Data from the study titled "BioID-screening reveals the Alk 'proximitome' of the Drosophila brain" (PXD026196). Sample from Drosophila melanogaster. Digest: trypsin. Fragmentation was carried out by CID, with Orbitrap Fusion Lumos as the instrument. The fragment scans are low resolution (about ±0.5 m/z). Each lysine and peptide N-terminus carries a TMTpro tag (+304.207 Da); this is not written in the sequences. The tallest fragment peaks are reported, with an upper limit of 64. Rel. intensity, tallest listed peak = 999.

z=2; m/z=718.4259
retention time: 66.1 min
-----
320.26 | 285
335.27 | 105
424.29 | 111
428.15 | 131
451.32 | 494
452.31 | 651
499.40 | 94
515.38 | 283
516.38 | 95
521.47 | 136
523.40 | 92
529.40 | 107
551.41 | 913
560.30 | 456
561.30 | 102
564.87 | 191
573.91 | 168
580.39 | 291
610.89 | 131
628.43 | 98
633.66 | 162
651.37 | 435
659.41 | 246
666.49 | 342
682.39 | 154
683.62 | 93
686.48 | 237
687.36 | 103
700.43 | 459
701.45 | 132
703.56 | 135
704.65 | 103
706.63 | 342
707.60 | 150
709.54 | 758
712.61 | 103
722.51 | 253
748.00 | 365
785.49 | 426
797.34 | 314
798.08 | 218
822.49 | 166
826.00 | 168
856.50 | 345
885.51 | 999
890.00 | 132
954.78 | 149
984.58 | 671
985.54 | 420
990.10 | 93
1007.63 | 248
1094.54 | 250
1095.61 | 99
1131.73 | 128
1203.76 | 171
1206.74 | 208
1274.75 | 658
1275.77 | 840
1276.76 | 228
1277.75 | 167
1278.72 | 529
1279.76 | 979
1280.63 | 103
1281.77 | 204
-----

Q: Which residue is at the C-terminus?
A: K, lysine.

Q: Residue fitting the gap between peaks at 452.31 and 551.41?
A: The gap comes to 99.10. The residue that fits is valine (V), residue mass 99.07.

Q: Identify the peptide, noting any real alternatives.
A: {"FVYAAEK": "99%"}

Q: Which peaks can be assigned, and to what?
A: a1 (424.29); y1 (451.32); b1 (452.31); a2 (523.40); b2 (551.41); y2 (580.39); y3 (651.37); a3 (686.48); precursor-H2O^2+ (709.54); y4 (722.51); b4 (785.49); b5 (856.50); y5 (885.51); y6 (984.58)

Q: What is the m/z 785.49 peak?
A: That's b4 at m/z 785.49, in other words the first 4 residues (FVYA), charge 1+.